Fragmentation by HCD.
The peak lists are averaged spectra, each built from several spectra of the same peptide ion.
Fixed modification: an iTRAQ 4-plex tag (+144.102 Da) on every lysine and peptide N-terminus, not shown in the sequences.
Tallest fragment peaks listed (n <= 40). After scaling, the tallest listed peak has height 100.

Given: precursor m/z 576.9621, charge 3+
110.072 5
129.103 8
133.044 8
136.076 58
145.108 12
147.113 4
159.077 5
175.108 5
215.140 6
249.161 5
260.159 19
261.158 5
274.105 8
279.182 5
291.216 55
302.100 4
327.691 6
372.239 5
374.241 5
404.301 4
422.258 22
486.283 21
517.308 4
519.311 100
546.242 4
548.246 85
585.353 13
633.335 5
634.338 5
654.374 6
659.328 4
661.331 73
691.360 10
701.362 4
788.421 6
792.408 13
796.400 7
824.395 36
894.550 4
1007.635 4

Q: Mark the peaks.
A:
immonium Y 136.076
tag ion 145.108
internal-TG 159.077
internal-IT 215.140
y3++ 260.159
internal-TGD 274.105
y1 291.216
y2 422.258
y3 519.311
b4 548.246
a5 633.335
y4 634.338
b5 661.331
y5 691.360
y6 792.408
a6 796.400
b6 824.395

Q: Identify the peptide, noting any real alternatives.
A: SNSDIYITGDPMK, probability 0.99

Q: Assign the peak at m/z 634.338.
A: The ion y4 gives the peak at m/z 634.338; it corresponds to the last 4 residues (DPMK), charge 1+.